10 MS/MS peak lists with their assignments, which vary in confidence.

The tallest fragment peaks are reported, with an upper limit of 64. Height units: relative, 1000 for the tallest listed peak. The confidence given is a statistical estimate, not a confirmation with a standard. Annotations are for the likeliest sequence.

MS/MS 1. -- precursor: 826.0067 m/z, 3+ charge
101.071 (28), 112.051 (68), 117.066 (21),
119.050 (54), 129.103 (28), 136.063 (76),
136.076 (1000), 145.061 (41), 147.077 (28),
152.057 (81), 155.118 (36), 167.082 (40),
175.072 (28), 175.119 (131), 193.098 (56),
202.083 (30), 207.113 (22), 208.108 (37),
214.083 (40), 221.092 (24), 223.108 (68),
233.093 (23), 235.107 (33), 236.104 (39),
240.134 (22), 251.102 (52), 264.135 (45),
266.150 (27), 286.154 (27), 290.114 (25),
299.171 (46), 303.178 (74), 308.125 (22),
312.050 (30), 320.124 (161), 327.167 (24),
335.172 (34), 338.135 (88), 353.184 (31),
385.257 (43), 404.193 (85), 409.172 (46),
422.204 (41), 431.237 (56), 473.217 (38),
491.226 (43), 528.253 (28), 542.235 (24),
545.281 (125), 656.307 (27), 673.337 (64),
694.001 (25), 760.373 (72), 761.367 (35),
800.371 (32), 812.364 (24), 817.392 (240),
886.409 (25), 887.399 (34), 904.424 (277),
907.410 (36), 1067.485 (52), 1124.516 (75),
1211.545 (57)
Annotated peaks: 175.119 = y1 | 303.178 = y2 | 431.237 = y3 | 545.281 = y4 | 673.337 = y5 | 760.373 = y6 | 817.392 = y7 | 904.424 = y8 | 1067.485 = y9 | 1124.516 = y10 | 1211.545 = y11 | 907.410 = y17^2 | 175.072 = b2 | 338.135 = b3 | 409.172 = b4 | 286.154 = y2-NH3 | 528.253 = y4-NH3 | 656.307 = y5-NH3 | 800.371 = y7-NH3 | 886.409 = y8-H2O | 887.399 = y8-NH3 | 320.124 = b3-H2O | 147.077 = a2 | 117.066 = int. SG-CO | 145.061 = int. SG | 193.098 = int. GY-CO | 207.113 = int. YA-CO | 221.092 = int. GY | 223.108 = int. SY-CO | 233.093 = int. SY-H2O | 235.107 = int. YA | 251.102 = int. SY | 266.150 = int. PPA | 290.114 = int. YSG-H2O | 308.125 = int. YSG | 353.184 = int. PPAS | 101.071 = imm Q | 136.076 = imm Y
Ranking: {"SSYASS[Phospho]PPASSYSGYSGSQNQQR": 0.85, "SSYAS[Phospho]SPPASSYSGYSGSQNQQR": 0.10}
Localization is not certain.
Error: +0.3 ppm
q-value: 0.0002
Taxon: Neurospora crassa
Residues whose order the peaks leave open: S5-S6, P7-Y12

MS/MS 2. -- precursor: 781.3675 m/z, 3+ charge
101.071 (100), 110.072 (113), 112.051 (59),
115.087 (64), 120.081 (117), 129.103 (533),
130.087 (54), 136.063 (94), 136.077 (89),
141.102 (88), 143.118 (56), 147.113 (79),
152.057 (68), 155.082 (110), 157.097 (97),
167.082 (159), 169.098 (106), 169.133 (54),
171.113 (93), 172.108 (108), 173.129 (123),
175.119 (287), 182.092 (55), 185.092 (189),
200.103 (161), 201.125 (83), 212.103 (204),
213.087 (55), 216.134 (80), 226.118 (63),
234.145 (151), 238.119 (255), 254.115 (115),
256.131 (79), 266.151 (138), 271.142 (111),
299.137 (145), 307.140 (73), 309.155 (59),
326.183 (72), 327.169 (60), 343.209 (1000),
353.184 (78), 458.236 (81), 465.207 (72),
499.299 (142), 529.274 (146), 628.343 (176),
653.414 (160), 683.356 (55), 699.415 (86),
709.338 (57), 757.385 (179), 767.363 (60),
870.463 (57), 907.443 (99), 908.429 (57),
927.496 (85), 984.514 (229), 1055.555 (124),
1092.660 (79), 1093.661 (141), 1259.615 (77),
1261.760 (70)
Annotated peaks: 175.119 = y1 | 343.209 = y3 | 172.108 = y3^2 | 458.236 = y4 | 529.274 = y5 | 628.343 = y6 | 757.385 = y7 | 870.463 = y8 | 927.496 = y9 | 984.514 = y10 | 1055.555 = y11 | 216.134 = b2 | 326.183 = y3-NH3 | 200.103 = int. AAG
Ranking: {"SKSTSTS[Phospho]PSVSSAAGGLEVADPAR": 0.30, "SKSTSTSPS[Phospho]VSSAAGGLEVADPAR": 0.10, "SKSTSTSPSVS[Phospho]SAAGGLEVADPAR": 0.10, "SKS[Phospho]TSTSPSVSSAAGGLEVADPAR": 0.10, "other": 0.40}
Localization is not certain.

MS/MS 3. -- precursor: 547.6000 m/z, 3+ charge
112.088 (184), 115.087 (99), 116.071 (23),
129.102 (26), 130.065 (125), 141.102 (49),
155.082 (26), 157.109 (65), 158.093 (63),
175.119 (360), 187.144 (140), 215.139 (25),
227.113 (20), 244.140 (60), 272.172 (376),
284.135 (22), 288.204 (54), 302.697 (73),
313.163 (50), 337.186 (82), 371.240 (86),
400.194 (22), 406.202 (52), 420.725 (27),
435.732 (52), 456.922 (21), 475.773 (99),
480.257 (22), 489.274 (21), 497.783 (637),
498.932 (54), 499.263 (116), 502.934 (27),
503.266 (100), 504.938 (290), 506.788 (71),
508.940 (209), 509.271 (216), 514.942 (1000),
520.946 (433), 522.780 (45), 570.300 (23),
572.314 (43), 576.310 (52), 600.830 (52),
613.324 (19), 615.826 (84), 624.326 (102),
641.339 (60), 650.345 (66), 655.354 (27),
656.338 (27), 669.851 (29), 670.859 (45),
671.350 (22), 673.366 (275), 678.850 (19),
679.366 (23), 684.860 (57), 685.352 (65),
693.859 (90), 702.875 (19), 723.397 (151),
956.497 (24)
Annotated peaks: 175.119 = y1 | 406.202 = y4 | 576.310 = y6 | 673.366 = y7 | 337.186 = y7^2 | 522.780 = y11^2 | 572.314 = y12^2 | 615.826 = y13^2 | 244.140 = b2 | 157.109 = y1-H2O | 158.093 = y1-NH3 | 655.354 = y7-H2O | 656.338 = y7-NH3 | 956.497 = y10-NH3 | 650.345 = y14-H3PO4^2 | 693.859 = y15-H3PO4^2 | 227.113 = b2-NH3 | 313.163 = b3-H3PO4 | 400.194 = b4-H3PO4 | 499.263 = b5-H3PO4 | 570.300 = b6-H3PO4 | 435.732 = b9-H3PO4^2 | 641.339 = b14-H3PO4^2 | 684.860 = b15-H3PO4^2 | 514.942 = parent-H3PO4^3 | 112.088 = imm R-NH3
Ranking: {"RSS[Phospho]SVAGSRPGLSGSR": 0.80, "RSSS[Phospho]VAGSRPGLSGSR": 0.15}
Localization is not certain.
Taxon: Neurospora crassa

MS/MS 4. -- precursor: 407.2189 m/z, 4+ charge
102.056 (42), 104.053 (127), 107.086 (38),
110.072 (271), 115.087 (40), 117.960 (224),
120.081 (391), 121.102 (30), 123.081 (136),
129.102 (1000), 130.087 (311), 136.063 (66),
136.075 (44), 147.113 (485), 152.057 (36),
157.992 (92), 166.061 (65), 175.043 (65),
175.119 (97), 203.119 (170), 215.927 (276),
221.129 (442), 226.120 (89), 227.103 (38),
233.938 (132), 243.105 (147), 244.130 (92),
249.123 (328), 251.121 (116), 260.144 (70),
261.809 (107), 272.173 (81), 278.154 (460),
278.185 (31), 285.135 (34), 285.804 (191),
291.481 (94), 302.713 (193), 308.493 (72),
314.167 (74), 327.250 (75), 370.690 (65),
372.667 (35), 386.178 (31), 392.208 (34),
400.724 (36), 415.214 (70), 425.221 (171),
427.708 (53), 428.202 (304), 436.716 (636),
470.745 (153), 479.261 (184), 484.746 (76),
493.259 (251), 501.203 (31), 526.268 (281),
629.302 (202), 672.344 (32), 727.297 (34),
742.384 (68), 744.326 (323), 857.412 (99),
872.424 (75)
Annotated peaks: 147.113 = y1 | 872.424 = b8 | 436.716 = b8^2 | 493.259 = b9^2 | 130.087 = y1-NH3 | 427.708 = b8-H2O^2 | 428.202 = b8-NH3^2 | 484.746 = b9-NH3^2 | 120.081 = imm F
Ranking: {"VVDDDTRAISFLFK": 0.90}
Error: +0.3 ppm
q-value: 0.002
Taxon: Neurospora crassa
Residues whose order the peaks leave open: V1-A8, S10-F13

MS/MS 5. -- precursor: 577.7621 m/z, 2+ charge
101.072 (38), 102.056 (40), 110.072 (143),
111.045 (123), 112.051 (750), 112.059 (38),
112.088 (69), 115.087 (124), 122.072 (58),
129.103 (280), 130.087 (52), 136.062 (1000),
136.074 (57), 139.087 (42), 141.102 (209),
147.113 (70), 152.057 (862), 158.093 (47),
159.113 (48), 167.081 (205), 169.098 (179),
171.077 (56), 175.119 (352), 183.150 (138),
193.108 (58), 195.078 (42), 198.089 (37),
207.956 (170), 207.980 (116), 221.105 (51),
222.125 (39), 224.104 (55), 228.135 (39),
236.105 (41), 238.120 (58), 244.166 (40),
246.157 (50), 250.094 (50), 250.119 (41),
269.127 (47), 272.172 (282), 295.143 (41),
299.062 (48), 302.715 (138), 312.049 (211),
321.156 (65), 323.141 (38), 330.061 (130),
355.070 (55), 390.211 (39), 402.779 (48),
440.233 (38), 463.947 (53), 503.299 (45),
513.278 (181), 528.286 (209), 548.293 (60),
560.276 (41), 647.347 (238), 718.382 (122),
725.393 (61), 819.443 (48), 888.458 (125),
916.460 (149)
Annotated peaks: 175.119 = y1 | 390.211 = y4 | 503.299 = y5 | 647.347 = y7 | 718.382 = y8 | 819.443 = y9 | 169.098 = b2 | 158.093 = y1-NH3 | 888.458 = y10-H3PO4 | 238.120 = b3-H3PO4 | 141.102 = a2 | 112.088 = imm R-NH3
Ranking: {"APS[Phospho]TAGSLAGSR": 0.95}
Error: -2.8 ppm
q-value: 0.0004
Taxon: Neurospora crassa
Residues whose order the peaks leave open: A1-P2, G6-S7, A9-S11

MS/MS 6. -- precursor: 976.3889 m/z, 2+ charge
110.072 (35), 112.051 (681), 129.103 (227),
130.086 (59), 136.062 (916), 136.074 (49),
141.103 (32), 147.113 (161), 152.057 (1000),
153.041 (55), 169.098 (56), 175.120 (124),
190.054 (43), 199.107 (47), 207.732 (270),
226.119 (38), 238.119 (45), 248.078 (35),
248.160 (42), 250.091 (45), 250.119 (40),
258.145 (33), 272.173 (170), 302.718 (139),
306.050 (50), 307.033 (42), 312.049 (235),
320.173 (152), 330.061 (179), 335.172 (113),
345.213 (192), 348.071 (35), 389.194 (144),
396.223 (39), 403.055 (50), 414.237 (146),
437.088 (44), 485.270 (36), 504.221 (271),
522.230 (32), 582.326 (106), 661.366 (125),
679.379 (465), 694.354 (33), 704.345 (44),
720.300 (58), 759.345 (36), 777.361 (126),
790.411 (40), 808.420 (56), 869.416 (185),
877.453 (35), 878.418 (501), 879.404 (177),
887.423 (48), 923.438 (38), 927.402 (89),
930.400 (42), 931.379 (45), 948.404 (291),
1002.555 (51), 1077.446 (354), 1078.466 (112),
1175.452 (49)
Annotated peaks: 147.113 = y1 | 248.160 = y2 | 345.213 = y3 | 777.361 = y7 | 320.173 = b2 | 129.103 = y1-H2O | 130.086 = y1-NH3 | 414.237 = y4-H3PO4 | 485.270 = y5-H3PO4 | 582.326 = y6-H3PO4 | 679.379 = y7-H3PO4 | 759.345 = y7-H2O | 808.420 = y8-H3PO4 | 923.438 = y9-H3PO4 | 389.194 = b3-H3PO4 | 504.221 = b4-H3PO4 | 720.300 = b6-H3PO4 | 948.404 = b8-H3PO4 | 1077.446 = b9-H3PO4 | 927.402 = parent-H3PO4^2 | 136.074 = imm Y
Ranking: {"RYS[Phospho]DSEIDEPPAS[Phospho]PTK": 0.50, "RYSDS[Phospho]EIDEPPAS[Phospho]PTK": 0.50}
Localization is not certain.
Taxon: Neurospora crassa

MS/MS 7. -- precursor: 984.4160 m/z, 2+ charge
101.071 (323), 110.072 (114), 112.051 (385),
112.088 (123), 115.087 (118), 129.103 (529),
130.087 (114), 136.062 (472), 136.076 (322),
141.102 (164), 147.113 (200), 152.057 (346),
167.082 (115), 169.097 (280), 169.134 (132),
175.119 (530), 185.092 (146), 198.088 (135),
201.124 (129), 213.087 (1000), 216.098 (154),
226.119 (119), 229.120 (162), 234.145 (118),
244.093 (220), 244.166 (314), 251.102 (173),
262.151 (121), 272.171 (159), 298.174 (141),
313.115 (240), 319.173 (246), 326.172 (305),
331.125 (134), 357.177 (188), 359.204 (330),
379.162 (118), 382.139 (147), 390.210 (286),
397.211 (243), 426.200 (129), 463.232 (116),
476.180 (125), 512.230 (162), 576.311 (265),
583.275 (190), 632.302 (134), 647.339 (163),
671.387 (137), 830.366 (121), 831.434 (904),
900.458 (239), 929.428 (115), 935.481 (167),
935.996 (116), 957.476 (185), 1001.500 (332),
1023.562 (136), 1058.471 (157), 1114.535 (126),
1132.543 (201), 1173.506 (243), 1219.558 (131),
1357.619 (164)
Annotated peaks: 175.119 = y1 | 262.151 = y2 | 319.173 = y3 | 390.210 = y4 | 576.311 = y6 | 831.434 = y9 | 229.120 = b2 | 357.177 = b3 | 900.458 = y10-H3PO4 | 1001.500 = y11-H3PO4 | 1132.543 = y12-H3PO4 | 426.200 = b4-H2O | 201.124 = a2 | 198.088 = int. AGS-H2O | 216.098 = int. AGS | 313.115 = int. DQS-H2O | 331.125 = int. DQS | 379.162 = int. QSY | 101.071 = imm Q | 112.088 = imm R-NH3 | 136.076 = imm Y
Ranking: {"IDQSYMMTS[Phospho]PSASVAGSR": 0.95}
Error: +0.4 ppm
Taxon: Neurospora crassa
Residues whose order the peaks leave open: I1-D2, S4-S9, P10-A12, S13-V14

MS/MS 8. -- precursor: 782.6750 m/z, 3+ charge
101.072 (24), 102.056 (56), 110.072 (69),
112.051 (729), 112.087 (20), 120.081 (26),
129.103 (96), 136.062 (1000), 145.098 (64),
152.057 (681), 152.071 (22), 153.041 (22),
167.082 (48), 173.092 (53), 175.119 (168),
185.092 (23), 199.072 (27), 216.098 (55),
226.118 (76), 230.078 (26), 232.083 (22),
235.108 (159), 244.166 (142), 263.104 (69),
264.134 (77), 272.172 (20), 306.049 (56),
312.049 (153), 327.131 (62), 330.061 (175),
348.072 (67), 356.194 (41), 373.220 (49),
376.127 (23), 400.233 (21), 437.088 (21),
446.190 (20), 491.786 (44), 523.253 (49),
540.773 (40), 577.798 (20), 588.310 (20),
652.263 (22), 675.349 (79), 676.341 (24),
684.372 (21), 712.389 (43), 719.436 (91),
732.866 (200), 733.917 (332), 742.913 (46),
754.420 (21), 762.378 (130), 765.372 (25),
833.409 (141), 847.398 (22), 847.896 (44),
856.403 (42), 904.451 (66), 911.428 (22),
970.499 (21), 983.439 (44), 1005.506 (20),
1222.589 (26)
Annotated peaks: 175.119 = y1 | 373.220 = y3 | 588.310 = y5 | 675.349 = y6 | 762.378 = y7 | 833.409 = y8 | 904.451 = y9 | 1005.506 = y10 | 983.439 = b10 | 356.194 = y3-NH3 | 523.253 = b6-H3PO4 | 102.056 = imm E | 112.087 = imm R-NH3
Ranking: {"TPTGPS[Phospho]PPPANDETAASSTNPTR": 0.55, "T[Phospho]PTGPSPPPANDETAASSTNPTR": 0.25, "TPT[Phospho]GPSPPPANDETAASSTNPTR": 0.05}
Localization is not certain.
Taxon: Neurospora crassa

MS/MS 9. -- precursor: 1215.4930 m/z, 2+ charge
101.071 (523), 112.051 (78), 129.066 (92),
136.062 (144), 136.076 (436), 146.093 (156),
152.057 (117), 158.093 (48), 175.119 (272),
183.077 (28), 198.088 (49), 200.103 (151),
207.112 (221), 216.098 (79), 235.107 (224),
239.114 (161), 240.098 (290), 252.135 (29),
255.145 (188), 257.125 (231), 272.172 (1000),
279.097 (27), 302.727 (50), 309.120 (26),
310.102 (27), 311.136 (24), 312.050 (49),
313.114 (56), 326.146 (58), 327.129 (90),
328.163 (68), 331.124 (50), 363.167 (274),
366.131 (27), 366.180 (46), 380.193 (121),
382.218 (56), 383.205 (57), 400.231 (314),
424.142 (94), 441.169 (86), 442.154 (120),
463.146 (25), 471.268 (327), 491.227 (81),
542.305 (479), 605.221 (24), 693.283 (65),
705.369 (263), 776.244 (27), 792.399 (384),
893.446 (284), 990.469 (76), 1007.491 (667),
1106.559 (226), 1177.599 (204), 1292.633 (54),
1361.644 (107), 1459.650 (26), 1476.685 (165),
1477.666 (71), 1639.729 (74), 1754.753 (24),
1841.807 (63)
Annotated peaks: 175.119 = y1 | 272.172 = y2 | 400.231 = y3 | 471.268 = y4 | 542.305 = y5 | 705.369 = y6 | 792.399 = y7 | 893.446 = y8 | 1007.491 = y9 | 1106.559 = y10 | 1177.599 = y11 | 1292.633 = y12 | 235.107 = b2 | 363.167 = b3 | 491.227 = b4 | 693.283 = b6 | 158.093 = y1-NH3 | 255.145 = y2-NH3 | 382.218 = y3-H2O | 383.205 = y3-NH3 | 990.469 = y9-NH3 | 1361.644 = y13-H3PO4 | 1476.685 = y14-H3PO4 | 1639.729 = y15-H3PO4 | 1754.753 = y16-H3PO4 | 1841.807 = y17-H3PO4 | 207.112 = a2 | 198.088 = int. QS-H2O | 200.103 = int. AQ | 216.098 = int. QS | 257.125 = int. QQ | 279.097 = int. DY | 313.114 = int. QSD-H2O | 328.163 = int. AQQ | 331.124 = int. QSD | 366.131 = int. SDY | 101.071 = imm Q | 136.076 = imm Y
Ranking: {"YAQQSDYDS[Phospho]DAVNTSYAAQPR": 0.99}
Error: -3.9 ppm
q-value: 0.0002
Taxon: Neurospora crassa
Residues whose order the peaks leave open: Y1-A2, S5-D6, Y7-S9

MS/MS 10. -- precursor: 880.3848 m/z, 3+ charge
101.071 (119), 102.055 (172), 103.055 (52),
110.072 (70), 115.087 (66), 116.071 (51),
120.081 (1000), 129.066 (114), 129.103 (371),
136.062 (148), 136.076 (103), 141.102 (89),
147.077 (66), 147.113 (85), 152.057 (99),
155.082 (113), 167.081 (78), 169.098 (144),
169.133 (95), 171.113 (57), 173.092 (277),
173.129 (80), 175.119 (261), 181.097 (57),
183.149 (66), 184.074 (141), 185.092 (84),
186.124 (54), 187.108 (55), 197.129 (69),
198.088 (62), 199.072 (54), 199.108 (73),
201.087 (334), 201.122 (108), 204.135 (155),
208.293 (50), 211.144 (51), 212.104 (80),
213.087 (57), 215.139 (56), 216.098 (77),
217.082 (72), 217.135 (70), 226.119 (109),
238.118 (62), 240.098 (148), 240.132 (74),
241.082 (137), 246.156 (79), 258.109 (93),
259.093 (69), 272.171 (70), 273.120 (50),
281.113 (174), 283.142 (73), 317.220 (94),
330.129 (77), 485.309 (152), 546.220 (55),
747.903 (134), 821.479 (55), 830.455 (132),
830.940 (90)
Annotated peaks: 147.113 = y1 | 204.135 = y2 | 317.220 = y3 | 485.309 = y5 | 201.087 = b2 | 330.129 = b3 | 129.103 = y1-H2O | 186.124 = y2-H2O | 187.108 = y2-NH3 | 747.903 = y15-H3PO4^2 | 173.092 = a2 | 546.220 = int. PFADD | 101.071 = imm Q | 102.055 = imm E | 120.081 = imm F
Ranking: {"AEEQSEEEDPFADDKGPIS[Phospho]PALGK": 0.90}
Error: +0.1 ppm
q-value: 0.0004
Taxon: Neurospora crassa
Residues whose order the peaks leave open: A1-E2, Q4-S19, P20-A21

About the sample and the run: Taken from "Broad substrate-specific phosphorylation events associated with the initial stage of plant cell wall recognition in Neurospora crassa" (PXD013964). Derived from Neurospora crassa. Proteins were digested with trypsin. Instrument | Q Exactive.